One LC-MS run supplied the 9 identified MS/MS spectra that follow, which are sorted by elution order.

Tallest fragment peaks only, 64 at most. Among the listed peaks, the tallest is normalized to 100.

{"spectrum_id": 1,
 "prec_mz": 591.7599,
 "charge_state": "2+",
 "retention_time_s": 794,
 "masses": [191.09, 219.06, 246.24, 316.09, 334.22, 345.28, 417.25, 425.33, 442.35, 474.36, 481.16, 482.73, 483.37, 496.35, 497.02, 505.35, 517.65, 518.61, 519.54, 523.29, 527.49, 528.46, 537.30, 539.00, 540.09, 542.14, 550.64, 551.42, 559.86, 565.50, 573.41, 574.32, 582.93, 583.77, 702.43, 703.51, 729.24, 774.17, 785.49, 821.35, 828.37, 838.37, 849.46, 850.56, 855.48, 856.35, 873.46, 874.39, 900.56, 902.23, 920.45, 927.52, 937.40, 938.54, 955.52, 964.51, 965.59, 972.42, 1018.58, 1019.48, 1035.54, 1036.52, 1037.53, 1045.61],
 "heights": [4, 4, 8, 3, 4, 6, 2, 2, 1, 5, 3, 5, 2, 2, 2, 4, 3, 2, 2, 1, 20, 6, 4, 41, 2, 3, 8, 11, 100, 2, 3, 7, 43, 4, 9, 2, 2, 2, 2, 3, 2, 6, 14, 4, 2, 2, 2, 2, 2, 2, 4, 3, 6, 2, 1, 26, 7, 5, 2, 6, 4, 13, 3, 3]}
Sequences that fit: {"M(ox)ADM(ox)NNEVVK": 0.99}
Chemical formula: C46H79N13O19S2 | Calculated monoisotopic mass: 1181.5057 Da | From protein: Cell cycle protein GpsB (gpsB, A6QGZ6)
Assigned peaks: {"y2": 246.24, "y3": 345.28, "y4": 474.36, "y6": 702.43, "y7": 849.46, "y8": 964.51, "y9": 1035.54, "b2": 219.06, "b3": 334.22, "b4": 481.16, "b7": 838.37, "b8": 937.40, "b9": 1036.52, "b3-H2O": 316.09, "b7-NH3": 821.35, "b8-NH3": 920.45, "b9-NH3": 1019.48, "a2": 191.09, "precursor-H2O++": 582.93, "y6 13C": 703.51, "y7 13C": 850.56, "b8 13C": 938.54, "y8 13C": 965.59, "b9 13C": 1037.53}

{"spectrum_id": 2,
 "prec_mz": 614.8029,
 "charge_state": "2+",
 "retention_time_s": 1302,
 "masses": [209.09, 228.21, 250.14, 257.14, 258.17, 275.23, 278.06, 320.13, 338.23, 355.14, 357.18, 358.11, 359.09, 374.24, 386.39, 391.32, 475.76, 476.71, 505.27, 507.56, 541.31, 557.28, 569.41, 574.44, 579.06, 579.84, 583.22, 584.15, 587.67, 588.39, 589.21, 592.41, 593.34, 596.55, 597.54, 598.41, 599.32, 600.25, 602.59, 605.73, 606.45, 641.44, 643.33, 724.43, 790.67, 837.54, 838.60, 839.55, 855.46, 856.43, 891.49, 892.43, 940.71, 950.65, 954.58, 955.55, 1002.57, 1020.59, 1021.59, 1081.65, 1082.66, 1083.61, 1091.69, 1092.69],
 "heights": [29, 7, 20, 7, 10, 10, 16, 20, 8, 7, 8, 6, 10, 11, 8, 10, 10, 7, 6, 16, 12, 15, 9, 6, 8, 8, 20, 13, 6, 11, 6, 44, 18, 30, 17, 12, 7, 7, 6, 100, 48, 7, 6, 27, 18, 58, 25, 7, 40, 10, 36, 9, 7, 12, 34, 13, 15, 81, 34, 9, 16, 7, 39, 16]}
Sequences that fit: {"HAETGDIMVQK": 0.99}
Chemical formula: C51H85N15O18S | Calculated monoisotopic mass: 1227.5918 Da | From protein: UDP-glucose 4-epimerase (capE, A0A0H3K6B9)
Assigned peaks: {"y2": 275.23, "y3": 374.24, "y4": 505.27, "y7": 790.67, "y8": 891.49, "y9": 1020.59, "y10": 1091.69, "b2": 209.09, "b3": 338.23, "b7": 724.43, "b8": 855.46, "b9": 954.58, "b10": 1082.66, "y2-H2O": 257.14, "y2-NH3": 258.17, "y3-NH3": 357.18, "y9-H2O": 1002.57, "b3-H2O": 320.13, "b8-H2O": 837.54, "precursor-H2O++": 605.73, "b8-H2O 13C": 838.60, "b8 13C": 856.43, "y8 13C": 892.43, "b9 13C": 955.55, "y9 13C": 1021.59, "b10 13C": 1083.61, "y10 13C": 1092.69}

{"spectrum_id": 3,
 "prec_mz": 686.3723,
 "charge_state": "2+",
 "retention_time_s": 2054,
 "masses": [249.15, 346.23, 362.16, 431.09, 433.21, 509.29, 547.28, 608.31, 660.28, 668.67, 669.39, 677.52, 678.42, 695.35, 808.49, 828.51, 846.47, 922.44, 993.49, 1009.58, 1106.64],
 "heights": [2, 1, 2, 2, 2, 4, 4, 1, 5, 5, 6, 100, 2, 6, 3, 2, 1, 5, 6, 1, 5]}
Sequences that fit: {"QHIANLSVYAQK": 0.99}
Chemical formula: C61H98N18O18 | Calculated monoisotopic mass: 1370.7306 Da | From protein: Aminopeptidase PepS (pepS, A0A0H3K9D2)
Assigned peaks: {"y3": 346.23, "y4": 509.29, "y5": 608.31, "y6": 695.35, "y7": 808.49, "y8": 922.44, "y9": 993.49, "y10": 1106.64, "b2-NH3": 249.15, "b3-NH3": 362.16, "b4-NH3": 433.21, "b5-NH3": 547.28, "b6-NH3": 660.28, "b8-NH3": 846.47, "b9-NH3": 1009.58, "precursor-H2O++": 677.52}

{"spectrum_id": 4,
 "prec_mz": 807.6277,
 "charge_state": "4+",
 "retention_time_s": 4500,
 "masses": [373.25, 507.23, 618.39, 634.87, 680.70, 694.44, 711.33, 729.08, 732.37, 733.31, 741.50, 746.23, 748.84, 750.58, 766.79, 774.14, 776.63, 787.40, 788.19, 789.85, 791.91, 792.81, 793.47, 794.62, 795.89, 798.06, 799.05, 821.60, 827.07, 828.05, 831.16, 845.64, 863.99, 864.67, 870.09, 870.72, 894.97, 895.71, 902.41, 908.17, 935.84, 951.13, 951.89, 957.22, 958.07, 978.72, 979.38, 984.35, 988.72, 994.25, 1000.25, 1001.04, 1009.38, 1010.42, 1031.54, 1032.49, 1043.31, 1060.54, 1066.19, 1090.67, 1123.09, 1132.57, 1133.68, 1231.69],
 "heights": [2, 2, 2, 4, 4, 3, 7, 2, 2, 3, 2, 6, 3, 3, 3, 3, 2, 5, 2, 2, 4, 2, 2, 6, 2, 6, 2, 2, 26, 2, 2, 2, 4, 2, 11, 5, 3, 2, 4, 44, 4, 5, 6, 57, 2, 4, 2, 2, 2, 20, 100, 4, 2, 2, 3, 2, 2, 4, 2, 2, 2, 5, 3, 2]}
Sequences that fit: {"TEEFNESM(ox)INDIKEGDKVTGEVQQVEDK": 0.99}
Chemical formula: C134H215N35O55S | Calculated monoisotopic mass: 3226.4823 Da | From protein: Small ribosomal subunit protein bS1 (rpsA, Q99U14)
Assigned peaks: {"y5": 618.39, "y9": 1031.54, "y10": 1132.57, "y11": 1231.69, "y16++": 894.97, "y19++": 1066.19, "y22+++": 827.07, "y23+++": 870.09, "y24+++": 908.17, "y25+++": 957.22, "b4": 507.23, "b6-H2O": 732.37, "y26-H2O+++ or y26-NH3+++": 994.25, "y26+++ or y18-H2O++": 1000.25, "y9 13C": 1032.49, "y10 13C": 1133.68}

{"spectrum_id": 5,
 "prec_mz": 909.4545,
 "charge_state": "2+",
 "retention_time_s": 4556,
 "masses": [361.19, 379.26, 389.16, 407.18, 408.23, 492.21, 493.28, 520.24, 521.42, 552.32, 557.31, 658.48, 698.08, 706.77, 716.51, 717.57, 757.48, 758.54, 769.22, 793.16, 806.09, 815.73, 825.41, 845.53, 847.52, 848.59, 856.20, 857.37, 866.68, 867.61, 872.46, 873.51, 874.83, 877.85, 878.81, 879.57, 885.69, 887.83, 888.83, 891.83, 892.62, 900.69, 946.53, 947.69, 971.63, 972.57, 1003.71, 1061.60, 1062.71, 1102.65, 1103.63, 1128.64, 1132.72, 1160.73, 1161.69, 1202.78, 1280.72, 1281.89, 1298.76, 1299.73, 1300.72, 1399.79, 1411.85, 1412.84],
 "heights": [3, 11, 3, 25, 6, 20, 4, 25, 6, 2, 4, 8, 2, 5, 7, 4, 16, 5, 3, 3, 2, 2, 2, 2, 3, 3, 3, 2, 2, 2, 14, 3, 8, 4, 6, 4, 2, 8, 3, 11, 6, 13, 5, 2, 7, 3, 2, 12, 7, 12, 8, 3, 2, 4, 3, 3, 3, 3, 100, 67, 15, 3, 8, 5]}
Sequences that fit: {"(pyro)-QGTHLPVMVDVTHSTGR": 0.99}
Chemical formula: C77H124N24O25S | Calculated monoisotopic mass: 1816.8890 Da | From protein: DAHP synthetase-chorismate mutase (NWMN_1630, A0A0H3K927)
Assigned peaks: {"y5": 557.31, "y6": 658.48, "y7": 757.48, "y8": 872.46, "y9": 971.63, "y10": 1102.65, "y12": 1298.76, "y13": 1411.85, "b4": 407.18, "b5": 520.24, "b7": 716.51, "b8": 847.52, "b9": 946.53, "b10": 1061.60, "b11": 1160.73, "y12-H2O": 1280.72, "b4-H2O": 389.16, "a4": 379.26, "a5": 492.21, "a11": 1132.72, "precursor-H2O++": 900.69, "b4 13C": 408.23, "b5 13C": 521.42, "b7 13C": 717.57, "y7 13C": 758.54, "y8 13C": 873.51, "b9 13C": 947.69, "y9 13C": 972.57, "b10 13C": 1062.71, "y10 13C": 1103.63, "b11 13C": 1161.69, "y12-H2O 13C": 1281.89, "y12 13C": 1299.73, "y13 13C": 1412.84}

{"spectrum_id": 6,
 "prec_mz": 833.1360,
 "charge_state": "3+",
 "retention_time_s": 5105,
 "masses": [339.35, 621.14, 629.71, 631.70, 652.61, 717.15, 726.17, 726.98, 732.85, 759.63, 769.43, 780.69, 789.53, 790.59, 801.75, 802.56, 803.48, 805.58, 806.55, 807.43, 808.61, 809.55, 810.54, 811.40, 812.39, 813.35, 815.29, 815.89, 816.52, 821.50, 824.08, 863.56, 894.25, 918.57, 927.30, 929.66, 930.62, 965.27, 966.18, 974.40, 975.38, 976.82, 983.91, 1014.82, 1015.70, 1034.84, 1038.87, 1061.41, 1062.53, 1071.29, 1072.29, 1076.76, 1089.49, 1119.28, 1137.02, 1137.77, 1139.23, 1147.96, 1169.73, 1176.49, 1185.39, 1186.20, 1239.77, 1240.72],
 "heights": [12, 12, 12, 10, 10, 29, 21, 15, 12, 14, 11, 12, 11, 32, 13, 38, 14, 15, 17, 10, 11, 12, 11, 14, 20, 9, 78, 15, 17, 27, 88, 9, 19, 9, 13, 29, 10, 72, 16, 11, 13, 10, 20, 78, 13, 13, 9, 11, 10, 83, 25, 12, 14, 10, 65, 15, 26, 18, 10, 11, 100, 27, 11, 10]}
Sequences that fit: {"KPMLVAADIYRPAAINQLQTVGK": 0.99}
Chemical formula: C112H189N31O31S | Calculated monoisotopic mass: 2496.3886 Da | From protein: Signal recognition particle protein (ffh, A0A0H3K7R7)
Assigned peaks: {"y12": 1239.77, "y16++": 894.25, "y17++": 929.66, "y18++": 965.27, "y19++": 1014.82, "y20++": 1071.29, "y21++": 1137.02, "y22++": 1185.39, "y22+++": 790.59, "b11++": 629.71, "b17++": 927.30, "b18++": 983.91, "b21++": 1147.96, "b22++ or y22-H2O++": 1176.49, "y12 13C": 1240.72}

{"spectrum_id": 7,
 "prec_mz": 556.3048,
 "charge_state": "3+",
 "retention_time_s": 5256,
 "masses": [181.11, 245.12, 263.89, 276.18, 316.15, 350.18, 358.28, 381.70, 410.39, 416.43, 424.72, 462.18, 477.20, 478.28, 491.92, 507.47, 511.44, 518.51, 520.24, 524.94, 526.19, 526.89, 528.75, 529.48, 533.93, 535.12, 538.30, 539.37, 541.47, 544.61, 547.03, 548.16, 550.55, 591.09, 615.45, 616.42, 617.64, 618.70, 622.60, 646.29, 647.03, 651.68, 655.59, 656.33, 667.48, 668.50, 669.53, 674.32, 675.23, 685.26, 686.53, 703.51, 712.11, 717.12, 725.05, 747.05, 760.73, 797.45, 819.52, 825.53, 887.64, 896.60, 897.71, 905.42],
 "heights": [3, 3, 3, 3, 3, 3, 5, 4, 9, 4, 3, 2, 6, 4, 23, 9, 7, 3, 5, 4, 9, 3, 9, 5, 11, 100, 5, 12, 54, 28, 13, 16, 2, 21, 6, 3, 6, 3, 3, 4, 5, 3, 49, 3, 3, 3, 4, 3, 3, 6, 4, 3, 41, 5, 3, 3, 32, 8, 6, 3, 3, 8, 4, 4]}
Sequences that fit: {"M(ox)PIEVVYGFAQLKR": 0.99}
Chemical formula: C77H123N19O20S | Calculated monoisotopic mass: 1665.8912 Da | From protein: Fumarate hydratase class II (fumC, P64172)
Assigned peaks: {"y3": 416.43, "y4": 544.61, "y5": 615.45, "y7": 819.52, "y7++": 410.39, "y8++": 491.92, "y9++": 541.47, "y10++": 591.09, "y11++": 655.59, "y12++": 712.11, "y13++": 760.73, "y13+++": 507.47, "b2": 245.12, "b3": 358.28, "b6": 685.26, "b8": 905.42, "b13++": 747.05, "y5 13C": 616.42}

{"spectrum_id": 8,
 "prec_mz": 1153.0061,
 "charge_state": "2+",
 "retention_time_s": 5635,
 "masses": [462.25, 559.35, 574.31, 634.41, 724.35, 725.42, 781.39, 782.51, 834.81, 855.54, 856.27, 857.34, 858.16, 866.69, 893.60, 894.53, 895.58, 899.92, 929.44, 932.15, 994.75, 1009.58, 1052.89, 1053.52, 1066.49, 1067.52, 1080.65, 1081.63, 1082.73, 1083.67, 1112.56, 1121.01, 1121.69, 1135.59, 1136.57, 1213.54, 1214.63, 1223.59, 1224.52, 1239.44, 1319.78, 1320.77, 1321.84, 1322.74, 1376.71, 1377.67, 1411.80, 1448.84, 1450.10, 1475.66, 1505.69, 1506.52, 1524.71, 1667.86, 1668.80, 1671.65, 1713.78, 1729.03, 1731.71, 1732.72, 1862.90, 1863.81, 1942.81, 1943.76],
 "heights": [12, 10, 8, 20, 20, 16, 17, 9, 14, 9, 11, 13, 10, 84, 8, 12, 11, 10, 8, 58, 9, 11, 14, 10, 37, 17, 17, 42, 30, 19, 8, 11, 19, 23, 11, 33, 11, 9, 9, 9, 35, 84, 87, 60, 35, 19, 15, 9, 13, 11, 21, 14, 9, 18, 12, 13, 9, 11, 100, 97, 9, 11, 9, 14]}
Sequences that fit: {"VTIEMPEEYM(ox)GDIM(ox)GDVTSR": 0.99}
Chemical formula: C95H153N23O37S3 | Calculated monoisotopic mass: 2303.9960 Da | From protein: Elongation factor G (fusA, A6QEJ9)
Assigned peaks: {"y4": 462.25, "y6": 634.41, "y7": 781.39, "y8": 894.53, "y9": 1009.58, "y10": 1066.49, "y11": 1213.54, "y12": 1376.71, "y13": 1505.69, "y15": 1731.71, "y15++": 866.69, "y16": 1862.90, "y16++": 932.15, "y18++": 1052.89, "b5": 574.31, "b8": 929.44, "b10": 1239.44, "b13": 1524.71, "b14": 1671.65, "b17": 1942.81, "y5-H2O": 559.35, "y15-H2O": 1713.78, "y10 13C": 1067.52, "y11 13C": 1214.63, "y12 13C": 1377.67, "y13 13C": 1506.52, "y15 13C": 1732.72, "y16 13C": 1863.81}

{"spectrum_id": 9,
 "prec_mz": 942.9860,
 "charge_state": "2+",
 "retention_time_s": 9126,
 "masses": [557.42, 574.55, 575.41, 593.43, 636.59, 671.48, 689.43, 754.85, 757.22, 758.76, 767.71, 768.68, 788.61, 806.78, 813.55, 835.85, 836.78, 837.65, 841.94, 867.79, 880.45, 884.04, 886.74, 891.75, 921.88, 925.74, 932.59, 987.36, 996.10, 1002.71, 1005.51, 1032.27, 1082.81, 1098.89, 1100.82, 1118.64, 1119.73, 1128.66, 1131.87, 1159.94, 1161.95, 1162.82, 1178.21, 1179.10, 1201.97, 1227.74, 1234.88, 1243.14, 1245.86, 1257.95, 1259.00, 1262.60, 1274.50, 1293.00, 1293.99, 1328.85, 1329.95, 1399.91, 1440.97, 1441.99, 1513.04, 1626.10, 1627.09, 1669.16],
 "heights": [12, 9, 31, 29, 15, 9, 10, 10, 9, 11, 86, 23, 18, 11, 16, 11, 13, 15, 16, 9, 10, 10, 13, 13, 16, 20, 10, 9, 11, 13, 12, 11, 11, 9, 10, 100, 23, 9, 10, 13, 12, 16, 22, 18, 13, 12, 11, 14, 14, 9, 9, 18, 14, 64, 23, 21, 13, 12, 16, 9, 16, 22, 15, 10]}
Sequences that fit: {"FNSDEPEEGLPIALLQL": 0.90}
Chemical formula: C85H133N19O29 | Calculated monoisotopic mass: 1883.9517 Da | From protein: Uncharacterized protein (NWMN_1764, A0A0H3K924)
Assigned peaks: {"y7": 767.71, "y12": 1293.00, "b5": 593.43, "b9": 1005.51, "b10": 1118.64, "b12": 1328.85, "b13": 1399.91, "b14": 1513.04, "b15": 1626.10, "b5-H2O": 575.41, "y7 13C": 768.68, "b10 13C": 1119.73, "y12 13C": 1293.99, "b12 13C": 1329.95, "b15 13C": 1627.09}

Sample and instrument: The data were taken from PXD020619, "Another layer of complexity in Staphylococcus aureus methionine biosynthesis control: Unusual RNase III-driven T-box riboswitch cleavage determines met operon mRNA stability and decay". Origin (species): Staphylococcus aureus subsp. aureus str. Newman. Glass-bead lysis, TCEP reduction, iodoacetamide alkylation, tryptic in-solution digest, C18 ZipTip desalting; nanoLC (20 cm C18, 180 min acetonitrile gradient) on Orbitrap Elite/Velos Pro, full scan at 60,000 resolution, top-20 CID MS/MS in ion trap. Sample conditions: strain: Newman; material: cells; medium: chemically defined medium without methionine; treatment: methionine addition after methionine deprivation; dose: 10 mM methionine; time: 60 min after methionine addition; method: Orbitrap Elite, label-free. Cleaved with trypsin. How were the ions fragmented? By CID. MS2 resolution: low (0.5 m/z tolerance).